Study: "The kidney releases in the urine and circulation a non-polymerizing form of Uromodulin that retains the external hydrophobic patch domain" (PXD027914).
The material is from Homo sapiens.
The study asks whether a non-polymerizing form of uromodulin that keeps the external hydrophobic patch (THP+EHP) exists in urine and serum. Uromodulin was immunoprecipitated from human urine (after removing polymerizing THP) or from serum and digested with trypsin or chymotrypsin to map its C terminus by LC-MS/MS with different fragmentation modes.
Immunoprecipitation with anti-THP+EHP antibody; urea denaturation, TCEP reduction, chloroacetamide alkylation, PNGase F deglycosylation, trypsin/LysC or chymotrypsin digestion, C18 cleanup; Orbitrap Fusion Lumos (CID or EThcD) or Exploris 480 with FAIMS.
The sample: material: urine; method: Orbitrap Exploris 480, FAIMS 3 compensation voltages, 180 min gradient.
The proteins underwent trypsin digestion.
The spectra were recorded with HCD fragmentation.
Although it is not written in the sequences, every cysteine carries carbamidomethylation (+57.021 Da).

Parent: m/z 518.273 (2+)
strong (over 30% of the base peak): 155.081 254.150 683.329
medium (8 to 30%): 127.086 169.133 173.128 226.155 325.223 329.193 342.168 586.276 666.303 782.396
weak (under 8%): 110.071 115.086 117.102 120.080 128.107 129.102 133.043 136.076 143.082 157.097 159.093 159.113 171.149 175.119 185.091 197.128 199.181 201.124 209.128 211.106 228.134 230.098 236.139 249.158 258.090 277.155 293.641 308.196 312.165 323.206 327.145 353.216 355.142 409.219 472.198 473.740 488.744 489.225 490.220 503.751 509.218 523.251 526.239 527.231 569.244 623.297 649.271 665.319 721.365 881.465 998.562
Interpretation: GPVVPPCPGR
Match confidence: 99%
Molecular formula: C45H74N14O12S
Cleavages seen: 7 of 9
Protein: Alpha-2-HS-glycoprotein (AHSG, P02765)
Organism: Homo sapiens
Ions assigned: 127.086 -> a2, 133.043 -> imm(C(cam)), 155.081 -> b2, 169.133 -> internal-PV-CO, 175.119 -> y1, 197.128 -> internal-PV, 226.155 -> a3, 230.098 -> internal-PC-CO, 236.139 -> b3-H2O, 254.150 -> b3, 258.090 -> internal-PC, 293.641 -> y5 2+, 312.165 -> y3-NH3, 325.223 -> a4, 329.193 -> y3, 342.168 -> y6 2+, 353.216 -> b4, 355.142 -> internal-PPC, 472.198 -> y4-NH3, 489.225 -> y4, 509.218 -> internal-PPCPG, 569.244 -> y5-NH3, 586.276 -> y5, 666.303 -> y6-NH3, 683.329 -> y6, 782.396 -> y7, 881.465 -> y8